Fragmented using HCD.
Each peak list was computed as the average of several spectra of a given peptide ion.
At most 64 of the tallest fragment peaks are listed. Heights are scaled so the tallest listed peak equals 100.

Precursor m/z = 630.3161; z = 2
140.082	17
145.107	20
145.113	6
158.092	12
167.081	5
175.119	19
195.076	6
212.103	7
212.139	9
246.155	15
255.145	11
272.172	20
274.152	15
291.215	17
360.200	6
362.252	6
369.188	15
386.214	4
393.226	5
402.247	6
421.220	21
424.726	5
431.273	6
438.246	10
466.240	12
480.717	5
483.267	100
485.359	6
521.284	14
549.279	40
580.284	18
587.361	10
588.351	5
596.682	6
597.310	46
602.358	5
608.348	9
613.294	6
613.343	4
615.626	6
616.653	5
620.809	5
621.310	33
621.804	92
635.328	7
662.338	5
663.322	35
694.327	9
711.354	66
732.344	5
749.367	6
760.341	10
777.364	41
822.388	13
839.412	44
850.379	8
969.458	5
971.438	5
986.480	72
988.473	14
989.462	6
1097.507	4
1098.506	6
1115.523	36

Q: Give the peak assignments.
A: tag ion (145.107); y1-17 (158.092); y1 (175.119); internal NP (212.103); a1 (246.155); y2-17 (255.145); y2 (272.172); b1 (274.152); y3-17 (369.188); y3 (386.214); a2 (393.226); b2 (421.220); y4-17 (466.240); y4 (483.267); a3 (521.284); b3 (549.279); y5-17 (580.284); y5 (597.310); precursor-18^2+ (621.310); precursor-17^2+ (621.804); a4 (635.328); b4 (663.322); y6-17 (694.327); y6 (711.354); a5 (749.367); b5-17 (760.341); b5 (777.364); y7-17 (822.388); y7 (839.412); y8-17 (969.458); b7-17 (971.438); y8 (986.480)

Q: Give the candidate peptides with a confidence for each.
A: [iTRAQ4plex]-EFQNNPNPR 99%

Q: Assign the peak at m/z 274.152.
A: m/z 274.152 is labelled b1, which refers to the first residue (E), charge 1+.

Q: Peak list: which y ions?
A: y1, y2, y3, y4, y5, y6, y7 and y8.

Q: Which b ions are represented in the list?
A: b1, b2, b3, b4 and b5.